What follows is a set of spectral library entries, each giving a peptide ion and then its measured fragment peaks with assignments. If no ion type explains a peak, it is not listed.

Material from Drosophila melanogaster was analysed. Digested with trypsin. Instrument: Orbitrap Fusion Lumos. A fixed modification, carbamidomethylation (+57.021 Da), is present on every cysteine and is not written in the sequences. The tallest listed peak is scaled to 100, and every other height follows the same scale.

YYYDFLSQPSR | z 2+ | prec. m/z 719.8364
136.074 : 23 [imm Y]
175.117 : 2 [y1]
299.138 : 48 [a2]
327.133 : 16 [b2]
342.177 : 2 [y3-17]
359.202 : 14 [y3]
426.163 : 4 [internal YDF]
442.159 : 3 [internal YYD]
487.262 : 4 [y4]
574.295 : 28 [y5]
605.232 : 4 [b4]
687.375 : 24 [y6]
752.291 : 2 [b5]
834.446 : 27 [y7]
949.468 : 41 [y8]
1112.535 : 100 [y9]
1275.604 : 8 [y10]
Assignment confidence: near certain, 99%